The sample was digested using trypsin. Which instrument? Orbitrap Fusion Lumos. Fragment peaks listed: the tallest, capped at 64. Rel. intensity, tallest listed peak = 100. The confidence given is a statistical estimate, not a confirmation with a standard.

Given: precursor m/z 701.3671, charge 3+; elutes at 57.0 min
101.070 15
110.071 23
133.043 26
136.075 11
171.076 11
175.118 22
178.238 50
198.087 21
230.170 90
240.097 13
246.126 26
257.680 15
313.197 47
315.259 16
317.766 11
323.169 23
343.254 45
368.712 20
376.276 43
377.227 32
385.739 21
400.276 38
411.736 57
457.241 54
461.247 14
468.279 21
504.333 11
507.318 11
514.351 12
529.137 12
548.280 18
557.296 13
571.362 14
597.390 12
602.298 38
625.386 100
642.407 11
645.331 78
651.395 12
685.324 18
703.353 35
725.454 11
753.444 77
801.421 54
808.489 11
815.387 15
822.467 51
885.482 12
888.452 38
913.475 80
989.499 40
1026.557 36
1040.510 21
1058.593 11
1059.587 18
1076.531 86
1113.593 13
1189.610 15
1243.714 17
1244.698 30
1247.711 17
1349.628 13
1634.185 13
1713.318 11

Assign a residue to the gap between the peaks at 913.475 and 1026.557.
Gap 113.082: leucine or isoleucine (L/I), residue mass 113.084.

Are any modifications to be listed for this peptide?
Yes. To be listed: a TMT 6/10/11-plex tag on the N-terminus and carbamidomethylation on C6.

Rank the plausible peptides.
[TMT6plex]-IGPQQC[Carbamidomethyl]ISTSVGPSASQR
Chance of being right: 99%
Also possible: nothing close

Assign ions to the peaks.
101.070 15 imm. Q
110.071 23 unknown
133.043 26 imm. C(cam)
136.075 11 unknown
171.076 11 unknown
175.118 22 y1
178.238 50 unknown
198.087 21 unknown
230.170 90 intact tag
240.097 13 unknown
246.126 26 unknown
257.680 15 unknown
313.197 47 unknown
315.259 16 a1
317.766 11 unknown
323.169 23 y6^2+
343.254 45 b1
368.712 20 unknown
376.276 43 unknown
377.227 32 unknown
385.739 21 unknown
400.276 38 b2
411.736 57 unknown
457.241 54 unknown
461.247 14 y4
468.279 21 unknown
504.333 11 unknown
507.318 11 unknown
514.351 12 unknown
529.137 12 unknown
548.280 18 y5
557.296 13 unknown
571.362 14 unknown
597.390 12 a4
602.298 38 unknown
625.386 100 b4
642.407 11 unknown
645.331 78 y6
651.395 12 unknown
685.324 18 y7-NH3
703.353 35 unknown
725.454 11 a5
753.444 77 b5
801.421 54 y8
808.489 11 unknown
815.387 15 unknown
822.467 51 unknown
885.482 12 a6
888.452 38 y9
913.475 80 b6
989.499 40 y10
1026.557 36 b7
1040.510 21 unknown
1058.593 11 unknown
1059.587 18 unknown
1076.531 86 y11
1113.593 13 b8
1189.610 15 y12
1243.714 17 unknown
1244.698 30 unknown
1247.711 17 unknown
1349.628 13 unknown
1634.185 13 unknown
1713.318 11 unknown

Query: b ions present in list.
b1, b2, b4, b5, b6, b7 and b8.

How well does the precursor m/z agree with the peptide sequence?
The deviation from the calculated m/z of 701.3669 is +0.3 ppm.

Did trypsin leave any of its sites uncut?
None present.

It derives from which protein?
RAB2B, member RAS oncogene family (RAB2B, A0ABI7XNP4), residues 180 to 197.